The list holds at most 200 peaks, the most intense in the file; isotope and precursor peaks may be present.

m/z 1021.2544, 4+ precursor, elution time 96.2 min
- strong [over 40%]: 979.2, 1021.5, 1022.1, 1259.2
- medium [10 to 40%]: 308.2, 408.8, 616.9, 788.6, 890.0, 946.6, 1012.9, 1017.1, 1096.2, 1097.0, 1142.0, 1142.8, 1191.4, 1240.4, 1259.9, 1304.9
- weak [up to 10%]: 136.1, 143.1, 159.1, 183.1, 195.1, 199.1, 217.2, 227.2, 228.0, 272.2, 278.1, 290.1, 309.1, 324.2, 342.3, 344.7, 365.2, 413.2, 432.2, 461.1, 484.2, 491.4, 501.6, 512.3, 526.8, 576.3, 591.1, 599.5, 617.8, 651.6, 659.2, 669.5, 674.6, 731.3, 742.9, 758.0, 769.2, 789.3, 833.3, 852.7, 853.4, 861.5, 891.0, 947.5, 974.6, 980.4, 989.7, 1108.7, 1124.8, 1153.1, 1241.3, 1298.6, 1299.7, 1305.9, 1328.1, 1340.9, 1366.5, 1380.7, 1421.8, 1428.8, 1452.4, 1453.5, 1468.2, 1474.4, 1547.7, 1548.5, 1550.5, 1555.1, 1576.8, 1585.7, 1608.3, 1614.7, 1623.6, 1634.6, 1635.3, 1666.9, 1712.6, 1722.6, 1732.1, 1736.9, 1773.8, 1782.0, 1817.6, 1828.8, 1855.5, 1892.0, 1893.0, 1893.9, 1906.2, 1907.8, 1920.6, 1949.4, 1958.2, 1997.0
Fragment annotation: a2 (143.1), b4^2+ (183.1), y2 (272.2), b3-H2O (290.1), b3 (308.2), b4 (365.2), y6^2+ (408.8), a5 (484.2), b5 (512.3), y10^2+ (616.9), b6 (659.2), y13^2+ (788.6), b16^2+ (890.0), b17^2+ (946.6), parent-H2O^4+ (1017.1), y18^2+ (1096.2), y28^3+ (1108.7), y29^3+ (1142.0), y30^3+ (1191.4), y31^3+ (1240.4), y32^3+ (1259.2), y33^3+ (1304.9), b17 (1892.0), b17 13C (1893.0)
Suggested sequence: AVHGFFTSNNATRDFLLPFLEEPMDTEADLQFRPR 99%
Share of listed intensity explained: 41% | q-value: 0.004 | Source protein: 26S proteasome non-ATPase regulatory subunit 3 (Psmd3, P14685) | Position in protein: 112-146 | Species: Mus musculus | Neutral mass: 4080.988 Da

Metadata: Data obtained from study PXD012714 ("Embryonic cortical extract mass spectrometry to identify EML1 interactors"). The sample comes from Mus musculus. The study looks for proteins that interact with the heterotopia-associated microtubule-associated protein EML1 in the developing mouse cortex. Strep-YFP-EML1 or Strep-YFP control baits purified from transfected 293F cells were incubated with embryonic day 13.5 cortex lysate, and the bound proteins were identified by mass spectrometry. Sample details: strain: Swiss; material: embryonic cerebral cortex lysate; time: embryonic day 13.5; extract: Strep-Tactin pull-down, on-bead tryptic digest. The protein sample was treated with trypsin for digestion. MS instrument: Orbitrap Fusion | fragmentation: HCD. Fragments were measured at unit resolution, so match them within 0.5 m/z.